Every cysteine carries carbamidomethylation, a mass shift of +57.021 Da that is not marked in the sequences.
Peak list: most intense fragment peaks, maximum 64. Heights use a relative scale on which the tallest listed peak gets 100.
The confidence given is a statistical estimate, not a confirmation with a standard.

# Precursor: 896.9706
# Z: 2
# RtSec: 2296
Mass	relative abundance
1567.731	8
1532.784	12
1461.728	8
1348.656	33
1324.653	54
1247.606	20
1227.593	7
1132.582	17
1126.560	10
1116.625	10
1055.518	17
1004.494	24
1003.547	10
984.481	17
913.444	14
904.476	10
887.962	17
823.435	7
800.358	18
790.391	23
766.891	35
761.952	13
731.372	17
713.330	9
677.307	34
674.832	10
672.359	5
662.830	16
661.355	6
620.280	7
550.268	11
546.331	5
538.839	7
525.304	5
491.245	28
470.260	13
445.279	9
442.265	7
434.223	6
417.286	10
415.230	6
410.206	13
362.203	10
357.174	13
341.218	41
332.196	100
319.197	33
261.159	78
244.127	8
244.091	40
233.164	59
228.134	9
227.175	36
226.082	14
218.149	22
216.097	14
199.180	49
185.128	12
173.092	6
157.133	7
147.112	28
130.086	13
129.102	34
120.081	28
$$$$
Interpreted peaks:
b3 332.196
b2 261.159
a2 233.164
GEG internal 244.091
y15²⁺ 766.891
y7 677.307
y1-H2O 129.102
y13 1348.656
y3 319.197
imm. F 120.081
y1 147.112
y5 491.245
y10 1004.494
y8 790.391
y2 218.149
y12 1247.606
y14²⁺ 731.372
y11 1132.582
precursor-H2O²⁺ 887.962
GEG-H2O internal 226.082
LGEG internal 357.174
y1-NH3 130.086
y15 1532.784
LA internal 185.128
a4 417.286
b8 904.476
b9 1003.547
y13²⁺ 674.832
b10 1116.625
b4 445.279
y14 1461.728
DK internal 244.127
y16²⁺ 823.435
LA-CO internal 157.133
b6 661.355
TA internal 173.092
y4 434.223
b5 546.331
Candidates: {"FLALTDKDVLGEGDTAK": "99%"}
Modifications: none; Molecular formula: C79H129N19O28; Mass error: +0.7 ppm; Bond coverage: 15 of 16; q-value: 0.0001; Neutral mass: 1791.927 Da

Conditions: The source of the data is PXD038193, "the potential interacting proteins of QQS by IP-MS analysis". The sample comes from Arabidopsis thaliana. The sample: material: anthers; time: flower stage 12-15; genotype: wild type; extract: anti-FLAG immunoprecipitation. Protease: trypsin. Tandem mass spectra were obtained on LTQ by means of HCD fragmentation.